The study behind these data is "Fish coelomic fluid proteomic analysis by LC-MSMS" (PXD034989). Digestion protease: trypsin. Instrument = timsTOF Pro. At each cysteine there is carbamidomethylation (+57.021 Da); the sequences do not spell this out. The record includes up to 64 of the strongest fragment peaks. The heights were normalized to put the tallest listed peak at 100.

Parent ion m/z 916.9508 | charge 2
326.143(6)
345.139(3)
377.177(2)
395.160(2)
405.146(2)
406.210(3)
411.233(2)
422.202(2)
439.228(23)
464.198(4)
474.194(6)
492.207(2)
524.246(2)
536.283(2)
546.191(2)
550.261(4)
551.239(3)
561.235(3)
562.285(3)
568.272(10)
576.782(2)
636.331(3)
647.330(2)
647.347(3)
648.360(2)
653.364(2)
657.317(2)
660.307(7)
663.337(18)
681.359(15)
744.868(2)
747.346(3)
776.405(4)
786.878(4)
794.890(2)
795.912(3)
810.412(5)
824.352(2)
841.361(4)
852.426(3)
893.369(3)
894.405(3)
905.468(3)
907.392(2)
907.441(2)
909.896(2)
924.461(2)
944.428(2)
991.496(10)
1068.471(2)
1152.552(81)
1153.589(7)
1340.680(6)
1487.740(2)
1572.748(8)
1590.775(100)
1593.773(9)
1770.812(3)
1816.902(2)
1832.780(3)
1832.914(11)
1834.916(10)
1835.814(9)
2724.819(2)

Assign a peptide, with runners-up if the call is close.
EIPNNIPMNYQIQMK 99%

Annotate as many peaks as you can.
326.14 int(PNN) | 406.21 y3 | 439.23 int(IPNN) | 536.28 int(PNNIP) | 550.26 b5-H2O | 551.24 b5-NH3 | 568.27 b5 | 576.78 y9++ | 647.35 y5 | 653.36 a6 | 663.34 b6-H2O | 681.36 b6 | 747.35 int(PMNYQI) | 810.41 y6 | 852.43 y14++ | 907.44 y7-NH3 | 924.46 y7 | 1152.55 y9 | 1590.78 y13
Probable second peptide in the scan: DQTFSVYSQLTVNDSK, charge 2, m/z 916.44; its peaks: 345.14 b3 | 492.21 b4 | 562.29 y5 | 1487.74 y13